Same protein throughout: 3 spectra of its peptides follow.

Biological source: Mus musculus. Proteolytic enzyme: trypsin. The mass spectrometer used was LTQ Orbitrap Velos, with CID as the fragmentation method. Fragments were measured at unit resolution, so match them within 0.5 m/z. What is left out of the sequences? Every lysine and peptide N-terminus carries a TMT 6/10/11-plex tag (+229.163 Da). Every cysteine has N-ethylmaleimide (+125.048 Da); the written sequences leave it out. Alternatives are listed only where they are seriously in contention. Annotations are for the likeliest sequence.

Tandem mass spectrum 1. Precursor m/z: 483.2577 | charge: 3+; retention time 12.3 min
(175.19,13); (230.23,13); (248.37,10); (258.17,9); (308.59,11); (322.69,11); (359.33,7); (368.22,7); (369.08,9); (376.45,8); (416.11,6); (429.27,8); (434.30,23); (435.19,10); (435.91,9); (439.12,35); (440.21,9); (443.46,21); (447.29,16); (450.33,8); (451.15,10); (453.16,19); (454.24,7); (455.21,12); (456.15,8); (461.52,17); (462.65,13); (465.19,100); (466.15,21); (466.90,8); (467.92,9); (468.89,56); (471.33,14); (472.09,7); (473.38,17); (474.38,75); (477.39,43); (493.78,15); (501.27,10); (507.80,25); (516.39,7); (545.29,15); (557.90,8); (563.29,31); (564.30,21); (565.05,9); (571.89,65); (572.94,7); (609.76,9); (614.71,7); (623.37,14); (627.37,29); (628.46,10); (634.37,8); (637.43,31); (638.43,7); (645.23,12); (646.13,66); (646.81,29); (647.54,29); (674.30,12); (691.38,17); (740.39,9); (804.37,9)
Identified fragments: y1 +R at 175.19 | y3 +QM at 434.30 | y4 +E at 563.29 | y5 +Q at 691.38 | y6 +L at 804.37 | b1 +E at 359.33 | b2 2+ +R at 258.17 | b3 2+ +E at 322.69 | b5 2+ +LQ at 443.46 | b6 2+ +E at 507.80 | b7 2+ +Q at 571.89 | b8 2+ +M at 637.43 | b3-NH3 at 627.37 | y8 2+ or y4-H2O at 545.29 | parent-H2O 3+ at 477.39 | b3-NH3 isotope at 628.46
Interpretation: ERELQEQMR
Chance of being right: 0.99
Other contenders: none in contention

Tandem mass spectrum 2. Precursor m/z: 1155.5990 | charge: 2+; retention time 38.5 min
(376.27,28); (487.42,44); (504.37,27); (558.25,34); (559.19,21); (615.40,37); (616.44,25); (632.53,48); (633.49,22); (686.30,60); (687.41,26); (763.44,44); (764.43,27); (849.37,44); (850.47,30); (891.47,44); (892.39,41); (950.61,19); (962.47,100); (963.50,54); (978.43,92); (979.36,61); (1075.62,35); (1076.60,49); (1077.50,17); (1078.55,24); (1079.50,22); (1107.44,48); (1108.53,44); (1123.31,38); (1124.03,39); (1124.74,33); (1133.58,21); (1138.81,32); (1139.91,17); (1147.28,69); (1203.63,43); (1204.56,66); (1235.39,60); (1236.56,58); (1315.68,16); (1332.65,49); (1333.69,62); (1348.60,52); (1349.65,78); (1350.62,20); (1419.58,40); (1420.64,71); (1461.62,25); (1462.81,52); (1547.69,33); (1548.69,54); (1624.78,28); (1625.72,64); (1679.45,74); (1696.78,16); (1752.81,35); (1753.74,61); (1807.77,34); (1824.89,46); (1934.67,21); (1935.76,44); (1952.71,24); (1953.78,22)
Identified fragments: y1 +K at 376.27 | y2 +Q at 504.37 | y3 +Q at 632.53 | y4 +M at 763.44 | y5 +Q at 891.47 | y6 +A at 962.47 | y7 +L at 1075.62 | y8 +Q at 1203.63 | y9 +E at 1332.65 | y10 +E at 1461.62 | y11 +Y at 1624.78 | y13 +GA at 1752.81 | b3 +EQA at 558.25 | b4 +G at 615.40 | b5 +A at 686.30 | b6 +Y at 849.37 | b7 +E at 978.43 | b8 +E at 1107.44 | b9 +Q at 1235.39 | b10 +L at 1348.60 | b11 +A at 1419.58 | b12 +Q at 1547.69 | y9-NH3 at 1315.68 | y3 isotope at 633.49 | b5 isotope at 687.41 | y4 isotope at 764.43 | b6 isotope at 850.47 | y6 isotope at 963.50 | b7 isotope at 979.36 | b9 isotope at 1236.56
Interpretation: EQAGAYEEQLAQMQQK
Chance of being right: 0.99
Other contenders: none in contention

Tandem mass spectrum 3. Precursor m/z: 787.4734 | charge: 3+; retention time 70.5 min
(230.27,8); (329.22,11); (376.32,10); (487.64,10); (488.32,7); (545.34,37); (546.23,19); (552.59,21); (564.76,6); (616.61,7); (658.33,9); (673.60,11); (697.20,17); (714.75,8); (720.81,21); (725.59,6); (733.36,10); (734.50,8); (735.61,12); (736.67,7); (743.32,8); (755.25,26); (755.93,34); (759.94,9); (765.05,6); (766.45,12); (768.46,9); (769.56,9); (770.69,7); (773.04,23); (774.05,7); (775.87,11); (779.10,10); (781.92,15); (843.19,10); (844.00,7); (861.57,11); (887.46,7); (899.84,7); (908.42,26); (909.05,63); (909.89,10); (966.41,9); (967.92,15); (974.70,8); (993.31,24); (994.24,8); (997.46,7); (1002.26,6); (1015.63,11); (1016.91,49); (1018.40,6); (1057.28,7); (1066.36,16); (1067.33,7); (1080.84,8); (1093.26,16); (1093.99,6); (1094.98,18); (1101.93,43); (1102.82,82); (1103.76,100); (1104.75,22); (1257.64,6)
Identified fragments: y1 +K at 376.32 | y2 +K at 733.36 | y3 +Q at 861.57 | y4 +L at 974.70 | y5 +E at 1103.76 | y5 2+ at 552.59 | y7 2+ +LE at 673.60 | y11 2+ at 909.05 | y12 2+ +D at 966.41 | y13 2+ +T at 1016.91 | b1 +V at 329.22 | b3 +TD at 545.34 | b4 +L at 658.33 | b6 +QT at 887.46 | b7 +Q at 1015.63 | b8 2+ +L at 564.76 | b9 +E at 1257.64 | b13 2+ at 993.31 | y9-H2O 2+ at 779.10 | y10-H2O 2+ at 843.19 | b5-H2O at 768.46 | y5 isotope at 1104.75
Interpretation: VTDLQTQLEELQKK
Chance of being right: 0.99
Other contenders: none in contention

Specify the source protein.
Golgin subfamily A member 4 (Golga4, Q91VW5).